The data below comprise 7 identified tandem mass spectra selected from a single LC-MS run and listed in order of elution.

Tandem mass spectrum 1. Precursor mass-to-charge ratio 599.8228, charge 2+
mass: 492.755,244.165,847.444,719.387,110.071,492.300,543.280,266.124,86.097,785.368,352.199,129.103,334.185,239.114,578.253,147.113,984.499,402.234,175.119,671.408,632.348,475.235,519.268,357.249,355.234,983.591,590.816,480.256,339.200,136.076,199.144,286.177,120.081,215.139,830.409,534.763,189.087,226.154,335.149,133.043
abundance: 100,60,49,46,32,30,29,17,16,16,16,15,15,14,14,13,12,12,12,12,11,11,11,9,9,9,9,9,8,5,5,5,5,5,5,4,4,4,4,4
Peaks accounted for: 492.76 y8(2+); 847.44 y7; 719.39 y6; 110.07 imm H; 543.28 y9(2+); 266.12 int. HQ; 86.10 imm L/I; 352.20 b3; 334.19 b3-H2O; 239.11 int. TH; 984.50 y8; 175.12 y1; 632.35 y5; 519.27 y4; 590.82 precursor-H2O(2+); 480.26 b4; 215.14 b2; 830.41 y7-NH3; 534.76 y9-NH3(2+); 335.15 y2; 133.04 imm C(cam)
Candidates: {"ITHQSLAIC(cam)R": "almost certain"}

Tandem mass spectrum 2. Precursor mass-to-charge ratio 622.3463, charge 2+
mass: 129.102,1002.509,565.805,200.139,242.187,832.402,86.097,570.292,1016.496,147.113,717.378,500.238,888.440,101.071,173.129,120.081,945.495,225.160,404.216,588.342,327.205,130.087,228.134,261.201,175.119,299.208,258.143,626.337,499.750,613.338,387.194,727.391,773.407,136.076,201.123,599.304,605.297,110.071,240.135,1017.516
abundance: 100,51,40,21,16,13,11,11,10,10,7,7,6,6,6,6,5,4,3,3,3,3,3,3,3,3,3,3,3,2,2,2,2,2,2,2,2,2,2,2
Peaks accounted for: 129.10 y1-H2O; 1002.51 y9; 565.81 y10(2+); 242.19 b2; 832.40 y7; 86.10 imm L/I; 147.11 y1; 717.38 y6; 101.07 imm Q; 945.50 y8; 225.16 b2-NH3; 404.22 y3; 588.34 y5; 130.09 y1-NH3; 299.21 b3; 258.14 y2-H2O; 613.34 precursor-H2O(2+); 387.19 y3-NH3; 727.39 b7
Candidates: {"LKGIDEALQEK": "almost certain"}

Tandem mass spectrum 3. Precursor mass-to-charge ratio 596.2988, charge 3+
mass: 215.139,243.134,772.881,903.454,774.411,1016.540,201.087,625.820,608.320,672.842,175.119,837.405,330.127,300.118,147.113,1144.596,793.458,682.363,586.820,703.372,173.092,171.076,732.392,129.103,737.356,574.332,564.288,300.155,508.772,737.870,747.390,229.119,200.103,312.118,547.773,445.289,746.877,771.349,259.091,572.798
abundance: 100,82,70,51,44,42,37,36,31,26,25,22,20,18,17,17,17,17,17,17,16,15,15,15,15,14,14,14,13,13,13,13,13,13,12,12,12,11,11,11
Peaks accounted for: 215.14 a2; 243.13 b2; 772.88 y14(2+); 903.45 y8; 774.41 y7; 1016.54 y9; 201.09 int. EA; 608.32 y11(2+); 672.84 y12(2+); 175.12 y1; 837.41 y15(2+); 330.13 int. EAE; 1144.60 y10; 703.37 y6; 173.09 int. EA-CO; 737.36 y13(2+); 574.33 y5; 564.29 y10-NH3(2+); 508.77 y9(2+); 200.10 int. AQ; 312.12 int. EAE-H2O; 445.29 y4; 771.35 b7; 259.09 int. EE; 572.80 y10(2+)
Candidates: {"LEAEEAQLEAEEAAKR": "almost certain"}

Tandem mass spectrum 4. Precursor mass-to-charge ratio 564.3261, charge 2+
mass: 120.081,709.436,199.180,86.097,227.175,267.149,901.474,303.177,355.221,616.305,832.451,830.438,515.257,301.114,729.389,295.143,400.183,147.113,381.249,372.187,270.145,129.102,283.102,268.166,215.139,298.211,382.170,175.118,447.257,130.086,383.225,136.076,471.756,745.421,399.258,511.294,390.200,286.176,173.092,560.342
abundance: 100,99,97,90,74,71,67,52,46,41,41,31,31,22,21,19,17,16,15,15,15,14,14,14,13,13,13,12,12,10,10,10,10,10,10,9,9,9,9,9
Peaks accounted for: 199.18 a2; 86.10 imm L/I; 227.18 b2; 901.47 y8; 303.18 y2; 616.31 y5; 830.44 y7; 515.26 y4; 729.39 y6; 381.25 b4-H2O; 268.17 int. LAT-H2O; 215.14 int. TI; 298.21 b3; 175.12 y1; 399.26 b4; 286.18 int. LAT; 173.09 int. AT
Candidates: {"ILATITPDQR": "almost certain"}

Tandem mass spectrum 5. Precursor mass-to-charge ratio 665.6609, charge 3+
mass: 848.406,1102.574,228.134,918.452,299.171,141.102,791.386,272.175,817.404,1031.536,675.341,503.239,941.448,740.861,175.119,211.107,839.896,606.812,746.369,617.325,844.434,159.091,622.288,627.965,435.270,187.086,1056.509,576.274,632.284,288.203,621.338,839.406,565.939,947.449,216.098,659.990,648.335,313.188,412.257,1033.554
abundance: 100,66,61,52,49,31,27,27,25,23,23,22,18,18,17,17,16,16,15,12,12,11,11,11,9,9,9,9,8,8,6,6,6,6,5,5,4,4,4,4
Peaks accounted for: 848.41 y14(2+); 791.39 y13(2+); 272.18 a2; 675.34 y11(2+); 503.24 y4; 941.45 y15(2+); 740.86 y12(2+); 175.12 y1; 839.90 y14-NH3(2+); 606.81 y10(2+); 844.43 y7; 159.09 imm W; 627.97 y15(3+); 1056.51 y9; 576.27 b9(2+); 632.28 y5; 839.41 y14-H2O(2+); 565.94 y14(3+); 216.10 int. NT; 659.99 precursor-NH3(3+)
Candidates: {"LWNTMHRPDLVEPAC(cam)R": "almost certain"}
Likely interfering peptide: VQALTAEAEEIR (2+), giving 228.13 b2; 288.20 y2; 299.17 b3; 412.26 b4; 617.33 y5; 746.37 y6; 817.40 y7; 918.45 y8; 1031.54 y9; 1102.57 y10

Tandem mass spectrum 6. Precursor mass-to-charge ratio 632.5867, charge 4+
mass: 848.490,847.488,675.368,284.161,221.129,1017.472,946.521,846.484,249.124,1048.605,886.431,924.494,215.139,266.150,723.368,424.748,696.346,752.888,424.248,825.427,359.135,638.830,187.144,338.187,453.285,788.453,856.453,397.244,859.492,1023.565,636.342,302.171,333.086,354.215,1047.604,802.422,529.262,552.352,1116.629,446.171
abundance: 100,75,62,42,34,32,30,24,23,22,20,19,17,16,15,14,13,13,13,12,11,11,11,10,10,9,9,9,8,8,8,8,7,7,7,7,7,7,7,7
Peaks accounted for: 675.37 y6; 946.52 y9; 924.49 b9; 696.35 y13(2+); 752.89 y14(2+); 825.43 b8; 359.14 b3; 638.83 y12(2+); 338.19 y6(2+); 788.45 y7; 859.49 y8; 1023.57 b10; 333.09 int. DC(cam)G; 354.22 int. KPGA; 802.42 y15(2+); 529.26 int. PDSTK; 1116.63 y11; 446.17 int. IDC(cam)G
Candidates: {"GDWIKPGAVVIDC(cam)GISAIPDSTKK": "highly likely"}

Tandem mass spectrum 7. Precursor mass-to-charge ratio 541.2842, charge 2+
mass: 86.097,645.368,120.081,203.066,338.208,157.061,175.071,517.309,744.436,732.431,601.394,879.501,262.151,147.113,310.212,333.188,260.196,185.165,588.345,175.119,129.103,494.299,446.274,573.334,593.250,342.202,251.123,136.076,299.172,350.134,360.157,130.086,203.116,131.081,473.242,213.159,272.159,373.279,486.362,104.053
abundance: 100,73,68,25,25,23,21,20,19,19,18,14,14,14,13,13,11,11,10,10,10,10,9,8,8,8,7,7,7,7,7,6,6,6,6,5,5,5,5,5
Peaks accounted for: 86.10 imm L/I; 120.08 imm F; 203.07 b2; 175.07 a2; 732.43 y6; 601.39 y5; 879.50 y7; 147.11 y1; 260.20 y2; 129.10 y1-H2O; 342.20 int. DLL; 350.13 b3; 360.16 int. MDL; 130.09 y1-NH3; 473.24 int. MDLL; 373.28 y3; 486.36 y4; 104.05 imm M
Candidates: {"SDFMDLLIK": "almost certain"}

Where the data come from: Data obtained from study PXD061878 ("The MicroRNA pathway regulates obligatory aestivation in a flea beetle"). Taxon: Psylliodes chrysocephalus. The sample: material: whole body, adult females (pool of 4). Enzyme used for proteolysis: trypsin. Spectra were acquired by HCD fragmentation; the instrument was Q Exactive.